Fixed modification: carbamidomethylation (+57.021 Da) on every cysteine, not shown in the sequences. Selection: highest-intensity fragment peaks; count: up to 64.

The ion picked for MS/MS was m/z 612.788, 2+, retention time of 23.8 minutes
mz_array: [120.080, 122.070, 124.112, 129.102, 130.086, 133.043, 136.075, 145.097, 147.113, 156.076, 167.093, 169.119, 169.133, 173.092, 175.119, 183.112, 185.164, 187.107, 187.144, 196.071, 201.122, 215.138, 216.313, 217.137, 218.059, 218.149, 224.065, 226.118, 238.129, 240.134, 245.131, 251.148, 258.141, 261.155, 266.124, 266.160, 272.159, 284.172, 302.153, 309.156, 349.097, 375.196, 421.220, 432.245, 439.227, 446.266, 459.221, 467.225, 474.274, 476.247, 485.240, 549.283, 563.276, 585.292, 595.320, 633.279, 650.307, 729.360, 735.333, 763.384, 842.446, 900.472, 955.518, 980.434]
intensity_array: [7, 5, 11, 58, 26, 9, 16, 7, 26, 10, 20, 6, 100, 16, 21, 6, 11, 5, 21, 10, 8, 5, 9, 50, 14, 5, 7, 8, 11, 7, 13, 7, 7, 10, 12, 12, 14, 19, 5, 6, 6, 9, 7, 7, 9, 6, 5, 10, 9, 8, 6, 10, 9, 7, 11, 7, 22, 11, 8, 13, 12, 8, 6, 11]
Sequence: LMGCISSTNNK (0.99)
Chemical formula: C48H85N15O18S2 | Cleavages seen: 9 of 10 | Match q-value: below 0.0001 | Protein match: HEAT repeat domain-containing protein (PMI0757, B4EVB0) | Protein positions: 256-266 | Observed mass: 1223.561 Da | Stretches of unproven order: L1-M2
Marked peaks: y1-H2O+ = 129.102, y1-NH3+ = 130.086, C(cam) immonium = 133.043, y1+ = 147.113, a2+ = 217.137, b2+ = 245.131, y2+ = 261.155, b3+ = 302.153, internal MGC = 349.097, y3+ = 375.196, y4-NH3+ = 459.221, y4+ = 476.247, y5+ = 563.276, y6-NH3+ = 633.279, y6+ = 650.307, y7+ = 763.384, y9+ = 980.434

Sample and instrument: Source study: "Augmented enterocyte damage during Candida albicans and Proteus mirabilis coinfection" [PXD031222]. Species listed for the study: Candida albicans and Proteus mirabilis HI4320. The sample: strain: HI4320; medium: KBM cell culture medium; treatment: none (unconditioned medium); time: 5 h. The protease here was trypsin. Recorded on Q Exactive HF.